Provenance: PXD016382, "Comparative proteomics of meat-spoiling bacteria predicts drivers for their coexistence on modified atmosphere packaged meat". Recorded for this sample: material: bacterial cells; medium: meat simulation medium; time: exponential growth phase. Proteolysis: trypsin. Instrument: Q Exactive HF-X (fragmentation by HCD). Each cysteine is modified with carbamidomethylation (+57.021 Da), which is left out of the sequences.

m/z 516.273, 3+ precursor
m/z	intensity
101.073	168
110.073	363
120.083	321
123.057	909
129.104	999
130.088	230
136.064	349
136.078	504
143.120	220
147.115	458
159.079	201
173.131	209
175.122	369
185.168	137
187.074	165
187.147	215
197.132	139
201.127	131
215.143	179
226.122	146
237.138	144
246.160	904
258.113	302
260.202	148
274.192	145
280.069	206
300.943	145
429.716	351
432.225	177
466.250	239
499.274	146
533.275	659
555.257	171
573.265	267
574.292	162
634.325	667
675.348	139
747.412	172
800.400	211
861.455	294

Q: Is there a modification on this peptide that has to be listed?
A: None.

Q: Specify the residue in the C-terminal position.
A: R = arginine.

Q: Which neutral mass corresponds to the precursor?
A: 1545.797 Da, the result of (m/z minus 1.00728) times 3.

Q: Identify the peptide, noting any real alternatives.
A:
* NKDNTLNLTTADAR	99%

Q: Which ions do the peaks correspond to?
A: y1 at 175.122, y2 at 246.160, y4 at 432.225, y5 at 533.275, y6 at 634.325, y7 at 747.412, y8 at 861.455, b5 at 573.265, b7 at 800.400, b2-NH3 at 226.122, b5-H2O at 555.257, internal-ADA at 258.113

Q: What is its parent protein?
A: histidine kinase (BTBSAS_10265, A0A2X0QCL4, Brochothrix thermosphacta), residues 73 to 86 (shared; other genes: 1).

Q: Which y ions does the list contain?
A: y1, y2, y4, y5, y6, y7 and y8.